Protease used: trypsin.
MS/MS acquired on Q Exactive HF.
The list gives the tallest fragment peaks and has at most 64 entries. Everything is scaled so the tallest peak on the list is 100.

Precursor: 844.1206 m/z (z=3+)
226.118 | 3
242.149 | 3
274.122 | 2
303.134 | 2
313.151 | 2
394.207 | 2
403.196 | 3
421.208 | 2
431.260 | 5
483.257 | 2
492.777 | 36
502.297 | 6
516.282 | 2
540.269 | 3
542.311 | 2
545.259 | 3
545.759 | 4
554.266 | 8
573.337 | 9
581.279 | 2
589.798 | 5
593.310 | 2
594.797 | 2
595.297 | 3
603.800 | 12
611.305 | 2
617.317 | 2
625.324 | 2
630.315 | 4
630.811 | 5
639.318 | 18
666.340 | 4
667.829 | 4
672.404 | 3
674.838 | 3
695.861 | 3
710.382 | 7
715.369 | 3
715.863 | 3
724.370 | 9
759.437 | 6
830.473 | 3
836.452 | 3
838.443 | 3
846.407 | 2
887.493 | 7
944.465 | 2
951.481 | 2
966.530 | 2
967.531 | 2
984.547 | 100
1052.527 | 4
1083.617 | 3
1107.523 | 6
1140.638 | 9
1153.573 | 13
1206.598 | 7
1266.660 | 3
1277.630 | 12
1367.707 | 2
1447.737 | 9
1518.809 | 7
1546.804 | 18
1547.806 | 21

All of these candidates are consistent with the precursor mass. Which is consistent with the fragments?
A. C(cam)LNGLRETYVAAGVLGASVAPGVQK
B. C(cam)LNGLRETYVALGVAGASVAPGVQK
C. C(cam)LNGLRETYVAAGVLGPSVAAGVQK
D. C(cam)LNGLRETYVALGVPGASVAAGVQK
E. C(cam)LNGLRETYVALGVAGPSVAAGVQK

(D)
Matched b and y ions: 10 for A, 18 for B, 14 for C, 24 for D and 22 for E.

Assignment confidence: high
Fragment matches: 431.26: y4 | 502.30: y5 | 573.34: y6 | 672.40: y7 | 759.44: y8 | 830.47: y9 | 887.49: y10 | 984.55: y11 | 492.78: y11++ | 1083.62: y12 | 542.31: y12++ | 1140.64: y13 | 274.12: b2 | 944.47: b8 | 1107.52: b9 | 554.27: b9++ | 1206.60: b10 | 603.80: b10++ | 1277.63: b11 | 639.32: b11++ | 695.86: b12++ | 1447.74: b13 | 724.37: b13++ | 1546.80: b14 | 966.53: y11-H2O | 545.26: b9-H2O++ | 594.80: b10-H2O++ | 630.32: b11-H2O++ | 630.81: b11-NH3++ | 715.37: b13-H2O++ | 715.86: b13-NH3++ | 1518.81: a14 | 838.44: prec-NH3+++ | 226.12: int(PGA) | 242.15: int(ALG) | 313.15: int(PGAS) | 483.26: int(PGASVA) | 595.30: b10-H2O++ iso1 | 1547.81: b14 iso1
Probable co-eluting peptide: VGYTITTDGLDQLYK [z=2] - 421.21: b4 | 836.45: y7 | 951.48: y8 | 1052.53: y9 | 1153.57: y10 | 1266.66: y11 | 1367.71: y12